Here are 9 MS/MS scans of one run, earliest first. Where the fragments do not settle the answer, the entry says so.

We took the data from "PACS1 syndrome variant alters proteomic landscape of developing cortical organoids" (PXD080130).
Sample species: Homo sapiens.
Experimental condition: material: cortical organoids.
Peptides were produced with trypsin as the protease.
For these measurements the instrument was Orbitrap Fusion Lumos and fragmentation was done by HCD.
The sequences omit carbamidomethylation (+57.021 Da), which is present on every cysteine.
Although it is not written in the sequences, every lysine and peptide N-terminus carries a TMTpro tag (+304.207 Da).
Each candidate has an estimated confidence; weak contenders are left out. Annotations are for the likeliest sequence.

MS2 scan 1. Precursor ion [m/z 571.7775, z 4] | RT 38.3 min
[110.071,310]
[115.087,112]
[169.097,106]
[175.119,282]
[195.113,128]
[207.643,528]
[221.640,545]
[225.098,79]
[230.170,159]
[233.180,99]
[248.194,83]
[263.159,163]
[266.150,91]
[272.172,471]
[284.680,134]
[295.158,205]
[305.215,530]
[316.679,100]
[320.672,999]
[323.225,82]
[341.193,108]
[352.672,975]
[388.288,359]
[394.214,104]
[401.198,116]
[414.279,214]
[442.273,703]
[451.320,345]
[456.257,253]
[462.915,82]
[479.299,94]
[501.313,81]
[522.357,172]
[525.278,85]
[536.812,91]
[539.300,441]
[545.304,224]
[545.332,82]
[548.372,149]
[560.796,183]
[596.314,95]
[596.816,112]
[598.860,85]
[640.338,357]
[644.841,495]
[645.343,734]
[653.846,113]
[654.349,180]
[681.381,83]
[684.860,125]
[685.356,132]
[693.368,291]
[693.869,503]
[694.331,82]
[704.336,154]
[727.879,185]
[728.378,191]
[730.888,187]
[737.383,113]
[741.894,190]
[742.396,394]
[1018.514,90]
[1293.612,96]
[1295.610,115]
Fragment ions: y1 175.12, y2 272.17, y4 456.26, b1 442.27, b1++ 221.64, b2++ 295.16, b3 704.34, b3++ 352.67, b4++ 401.20, y3-H2O 341.19, y5-H3PO4 525.28, y6-H3PO4 681.38, y10-H3PO4++ 560.80, y11-H3PO4++ 596.31, y12-H3PO4++ 644.84, y13-H3PO4++ 693.37, y14-H3PO4++ 741.89, b3-CH4SO 640.34, a1 414.28, internal PPA 266.15, imm. H 110.07, whole tag 305.22, y11-H3PO4++ isotope 596.82, y12-H3PO4++ isotope 645.34
Peptide matches: {"HM[+15.9949]DPPPAPVQDRS[+79.9663]PSPR": 0.90, "HM[+15.9949]DPPPAPVQDRSPS[+79.9663]PR": 0.10}

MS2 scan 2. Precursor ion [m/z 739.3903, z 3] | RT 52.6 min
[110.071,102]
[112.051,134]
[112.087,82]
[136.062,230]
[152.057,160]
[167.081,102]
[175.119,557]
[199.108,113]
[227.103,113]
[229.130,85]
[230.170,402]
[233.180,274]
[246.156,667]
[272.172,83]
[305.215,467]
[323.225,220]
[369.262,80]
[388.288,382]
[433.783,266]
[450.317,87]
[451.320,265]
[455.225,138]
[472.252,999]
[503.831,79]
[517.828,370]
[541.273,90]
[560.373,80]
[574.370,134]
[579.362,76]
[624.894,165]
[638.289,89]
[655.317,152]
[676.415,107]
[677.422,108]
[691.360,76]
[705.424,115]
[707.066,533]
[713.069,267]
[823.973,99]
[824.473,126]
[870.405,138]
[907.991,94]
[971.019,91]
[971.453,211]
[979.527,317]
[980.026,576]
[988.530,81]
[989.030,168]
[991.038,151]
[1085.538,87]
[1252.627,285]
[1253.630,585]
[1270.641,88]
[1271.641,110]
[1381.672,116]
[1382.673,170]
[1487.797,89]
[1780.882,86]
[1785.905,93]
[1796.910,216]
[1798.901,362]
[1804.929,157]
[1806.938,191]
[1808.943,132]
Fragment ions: y1 175.12, y2 246.16, y4 472.25, b1++ 369.26, b2++ 433.78, b4++ 517.83, b5++ 574.37, b6++ 624.89, y2-NH3 229.13, y4-NH3 455.23, y5-H3PO4 541.27, y6-H3PO4 655.32, y8-H3PO4 870.41, y9-H3PO4 971.45, y12-H3PO4 1252.63, y13-H3PO4 1381.67, b10-H3PO4++ 823.97, imm. R-NH3 112.09, whole tag 305.22, b10-H3PO4++ isotope 824.47, y13-H3PO4 isotope 1382.67
Peptide matches: {"KEPAITSQNS[+79.9663]PEAR": 0.99}

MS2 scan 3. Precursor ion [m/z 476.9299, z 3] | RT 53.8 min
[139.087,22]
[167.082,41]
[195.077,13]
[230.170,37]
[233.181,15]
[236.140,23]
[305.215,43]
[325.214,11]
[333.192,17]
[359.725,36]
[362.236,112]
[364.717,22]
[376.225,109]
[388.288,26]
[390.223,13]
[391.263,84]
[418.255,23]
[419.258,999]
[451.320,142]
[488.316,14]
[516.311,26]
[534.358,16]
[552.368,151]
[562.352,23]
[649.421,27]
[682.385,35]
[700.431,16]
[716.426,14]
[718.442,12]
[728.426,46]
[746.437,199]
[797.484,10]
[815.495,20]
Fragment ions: y1 451.32, y2 552.37, y3 649.42, y3++ 325.21, b1 362.24, b2 419.26, b3 516.31, y2-H2O 534.36, y4-H3PO4 718.44, y4-H3PO4++ 359.73, y5-H3PO4 815.50, b5-H3PO4 682.39, a2 391.26, a3 488.32, whole tag 305.22
Peptide matches: {"GGPPS[+79.9663]PTK": 0.99}

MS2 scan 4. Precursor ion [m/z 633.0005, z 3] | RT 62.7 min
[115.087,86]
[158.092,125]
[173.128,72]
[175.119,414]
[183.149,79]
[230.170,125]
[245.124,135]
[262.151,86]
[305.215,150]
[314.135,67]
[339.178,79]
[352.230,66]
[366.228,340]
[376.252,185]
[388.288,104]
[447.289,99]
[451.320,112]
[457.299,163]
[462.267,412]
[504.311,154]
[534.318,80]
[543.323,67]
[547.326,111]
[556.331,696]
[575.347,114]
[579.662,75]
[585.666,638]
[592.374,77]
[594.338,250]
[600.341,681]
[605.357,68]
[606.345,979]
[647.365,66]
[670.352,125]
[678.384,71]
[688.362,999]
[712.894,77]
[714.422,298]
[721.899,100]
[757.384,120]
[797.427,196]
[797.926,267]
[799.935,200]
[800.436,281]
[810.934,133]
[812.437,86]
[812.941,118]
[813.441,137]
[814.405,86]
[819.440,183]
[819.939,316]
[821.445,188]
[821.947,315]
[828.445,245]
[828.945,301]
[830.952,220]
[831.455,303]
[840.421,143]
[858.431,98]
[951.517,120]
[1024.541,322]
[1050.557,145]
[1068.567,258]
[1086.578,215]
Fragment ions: y1 175.12, y2 262.15, y4 462.27, y6 688.36, b1 376.25, b2 447.29, b3 504.31, b4 575.35, b5++ 366.23, y1-NH3 158.09, y2-NH3 245.12, y6-H2O 670.35, y7-H3PO4 757.38, y8-H3PO4 858.43, y10-H3PO4 1068.57, b5-NH3 714.42, b9-H3PO4++ 556.33, b12-H3PO4++ 712.89, precursor-H3PO4+++ 600.34, internal PES 314.14, whole tag 305.22
Peptide matches: {"AAGARPLTS[+79.9663]PESLSR": 0.98}

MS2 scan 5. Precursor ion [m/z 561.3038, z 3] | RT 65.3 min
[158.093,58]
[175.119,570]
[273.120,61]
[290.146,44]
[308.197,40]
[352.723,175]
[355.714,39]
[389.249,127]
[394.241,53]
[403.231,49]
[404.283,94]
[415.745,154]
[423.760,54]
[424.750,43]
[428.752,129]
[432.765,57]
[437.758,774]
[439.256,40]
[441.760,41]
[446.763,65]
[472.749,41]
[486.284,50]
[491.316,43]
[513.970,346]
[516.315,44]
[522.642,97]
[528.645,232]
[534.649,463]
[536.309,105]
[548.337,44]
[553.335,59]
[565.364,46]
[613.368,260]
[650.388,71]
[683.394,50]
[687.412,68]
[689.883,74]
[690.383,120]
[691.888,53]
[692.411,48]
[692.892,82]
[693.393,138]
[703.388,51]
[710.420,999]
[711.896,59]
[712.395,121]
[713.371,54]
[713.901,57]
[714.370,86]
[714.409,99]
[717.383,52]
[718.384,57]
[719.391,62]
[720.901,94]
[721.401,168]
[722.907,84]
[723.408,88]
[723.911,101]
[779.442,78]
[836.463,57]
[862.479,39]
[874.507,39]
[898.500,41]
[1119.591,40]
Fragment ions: y1 175.12, y2 290.15, y3 403.23, y4 516.32, y5 613.37, y6 710.42, y6++ 355.71, b1 404.28, b2 491.32, b3 548.34, b4++ 352.72, y1-NH3 158.09, y2-NH3 273.12, y6-H2O 692.41, y6-NH3 693.39, y7-H3PO4 779.44, b4-NH3 687.41, b5-H2O++ 394.24, b6-H3PO4 874.51, b6-H3PO4++ 437.76, b7-H3PO4++ 486.28, precursor-H3PO4+++ 528.65, internal PPL 308.20, internal PLLD 439.26, internal PPLLD 536.31
Peptide matches: {"VSGRTS[+79.9663]PPLLDR": 0.80, "VSGRT[+79.9663]SPPLLDR": 0.20}

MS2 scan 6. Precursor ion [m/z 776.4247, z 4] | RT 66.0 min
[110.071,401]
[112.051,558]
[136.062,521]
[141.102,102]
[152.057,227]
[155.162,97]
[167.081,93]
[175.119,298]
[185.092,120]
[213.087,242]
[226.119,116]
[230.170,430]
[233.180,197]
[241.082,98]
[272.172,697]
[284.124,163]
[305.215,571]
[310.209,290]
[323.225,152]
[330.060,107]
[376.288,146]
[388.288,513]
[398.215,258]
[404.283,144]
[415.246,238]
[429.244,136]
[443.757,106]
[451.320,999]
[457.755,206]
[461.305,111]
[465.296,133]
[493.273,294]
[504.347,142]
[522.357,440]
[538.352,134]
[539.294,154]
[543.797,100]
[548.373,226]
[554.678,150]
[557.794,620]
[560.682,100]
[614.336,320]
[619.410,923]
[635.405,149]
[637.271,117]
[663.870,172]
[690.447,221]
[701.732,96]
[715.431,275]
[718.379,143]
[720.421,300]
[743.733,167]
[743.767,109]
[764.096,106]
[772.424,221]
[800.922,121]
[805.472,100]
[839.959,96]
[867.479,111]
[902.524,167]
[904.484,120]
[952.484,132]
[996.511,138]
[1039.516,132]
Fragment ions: y1 451.32, y2 522.36, y3 619.41, y3++ 310.21, y4 690.45, y5 805.47, y6 902.52, y18+++ 764.10, b1 404.28, y2-H2O 504.35, b4-H3PO4 715.43, a1 376.29, internal PDA 284.12, whole tag 305.22
Peptide matches: {"VLES[+79.9663]PRKGAANASGSSPDAPAK": 0.70, "VLESPRKGAANASGSS[+79.9663]PDAPAK": 0.10, "VLESPRKGAANAS[+79.9663]GSSPDAPAK": 0.05}

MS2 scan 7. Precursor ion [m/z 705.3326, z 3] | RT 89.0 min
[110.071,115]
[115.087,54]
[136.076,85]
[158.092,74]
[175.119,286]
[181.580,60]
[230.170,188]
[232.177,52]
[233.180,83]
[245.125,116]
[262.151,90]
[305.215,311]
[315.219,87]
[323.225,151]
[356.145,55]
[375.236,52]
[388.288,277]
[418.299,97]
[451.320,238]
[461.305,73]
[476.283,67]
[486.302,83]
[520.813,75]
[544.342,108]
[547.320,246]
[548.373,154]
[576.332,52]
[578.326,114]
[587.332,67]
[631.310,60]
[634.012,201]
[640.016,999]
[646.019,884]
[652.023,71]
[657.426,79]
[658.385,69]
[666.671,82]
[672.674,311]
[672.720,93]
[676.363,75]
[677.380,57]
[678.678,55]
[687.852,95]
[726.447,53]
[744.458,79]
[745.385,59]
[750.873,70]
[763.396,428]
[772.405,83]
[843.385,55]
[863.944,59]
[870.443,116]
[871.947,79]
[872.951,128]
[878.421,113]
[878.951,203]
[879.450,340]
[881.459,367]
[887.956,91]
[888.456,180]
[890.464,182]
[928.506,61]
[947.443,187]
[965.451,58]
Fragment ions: y1 175.12, y2 262.15, y3 375.24, y4 476.28, y5 547.32, y6 676.36, y7 763.40, y8 878.42, b1 418.30, y1-NH3 158.09, y2-NH3 245.13, y7-H2O 745.39, y9-H3PO4 947.44, y12-H3PO4++ 631.31, y13-H3PO4++ 687.85, b3-H3PO4 544.34, b4-H3PO4 657.43, b5-H3PO4 744.46, b7-H3PO4++ 486.30, precursor-H3PO4+++ 672.67, whole tag 305.22
Peptide matches: {"LGS[+79.9663]LSARS[+79.9663]DSEATISR": 0.90, "LGS[+79.9663]LS[+79.9663]ARSDSEATISR": 0.05}

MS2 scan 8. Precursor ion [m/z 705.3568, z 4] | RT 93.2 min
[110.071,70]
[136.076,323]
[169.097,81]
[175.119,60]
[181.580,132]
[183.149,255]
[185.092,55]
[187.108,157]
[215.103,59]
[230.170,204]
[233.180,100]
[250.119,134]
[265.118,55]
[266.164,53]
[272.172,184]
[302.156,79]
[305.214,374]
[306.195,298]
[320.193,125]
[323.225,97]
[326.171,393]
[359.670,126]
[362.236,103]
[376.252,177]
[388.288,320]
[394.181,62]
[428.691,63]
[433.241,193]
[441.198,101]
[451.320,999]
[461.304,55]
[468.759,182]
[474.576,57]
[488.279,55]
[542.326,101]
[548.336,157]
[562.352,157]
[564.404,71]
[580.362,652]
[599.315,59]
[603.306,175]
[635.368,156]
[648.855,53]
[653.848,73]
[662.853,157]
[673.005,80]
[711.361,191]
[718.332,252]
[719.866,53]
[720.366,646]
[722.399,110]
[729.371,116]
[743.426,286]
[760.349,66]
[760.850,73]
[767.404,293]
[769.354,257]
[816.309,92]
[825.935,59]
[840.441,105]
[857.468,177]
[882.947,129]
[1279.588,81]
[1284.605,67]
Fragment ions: y1 451.32, y2 580.36, y3 743.43, y4 857.47, b1 362.24, b5 816.31, b9++ 769.35, y2-H2O 562.35, y4-NH3 840.44, b3-H3PO4 488.28, b4-H3PO4 603.31, b5-H3PO4 718.33, b8-H3PO4++ 662.85, b9-H3PO4++ 720.37, b9-H2O++ 760.35, b12-H3PO4++ 882.95, internal DV-CO 187.11, internal DV 215.10, internal DPI 326.17, internal DPID 441.20, internal KD 548.34, internal SKD 635.37, internal DSSK 722.40, imm. Y 136.08, whole tag 305.21, b9-H2O++ isotope 760.85
Peptide matches: {"GGS[+79.9663]DDSSKDPIDVNYEK": 0.99}

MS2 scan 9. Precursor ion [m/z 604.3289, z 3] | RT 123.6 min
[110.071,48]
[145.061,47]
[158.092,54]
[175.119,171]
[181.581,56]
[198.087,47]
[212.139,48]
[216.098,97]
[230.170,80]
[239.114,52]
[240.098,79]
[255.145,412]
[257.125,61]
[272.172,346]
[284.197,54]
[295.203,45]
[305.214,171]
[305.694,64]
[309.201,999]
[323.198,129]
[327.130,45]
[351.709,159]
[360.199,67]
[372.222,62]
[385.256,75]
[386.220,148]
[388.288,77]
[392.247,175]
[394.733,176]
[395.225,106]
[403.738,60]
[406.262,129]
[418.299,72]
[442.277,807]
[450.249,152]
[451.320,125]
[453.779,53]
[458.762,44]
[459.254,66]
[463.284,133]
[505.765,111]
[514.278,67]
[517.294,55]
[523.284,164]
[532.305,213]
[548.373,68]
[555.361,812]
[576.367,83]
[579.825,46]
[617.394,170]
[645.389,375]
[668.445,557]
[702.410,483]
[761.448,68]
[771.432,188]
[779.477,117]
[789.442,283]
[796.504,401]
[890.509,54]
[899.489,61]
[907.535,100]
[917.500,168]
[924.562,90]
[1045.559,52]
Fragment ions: y1 175.12, y2 272.17, y3 385.26, y4 442.28, y5 555.36, y6 668.45, y7 796.50, y8 924.56, b1 392.25, b2 463.28, y1-NH3 158.09, y2-NH3 255.15, y7-NH3 779.48, y8-NH3 907.54, b3-H3PO4 532.31, b4-H3PO4 645.39, b5-H3PO4 702.41, b6-H3PO4 789.44, b7-H3PO4 917.50, b8-H3PO4 1045.56, internal GS 145.06, internal SQ-H2O 198.09, internal SQ 216.10, internal QQ 257.13, internal LLG 284.20, whole tag 305.21
Peptide matches: {"SAS[+79.9663]LGSQQLLGLPR": 0.99}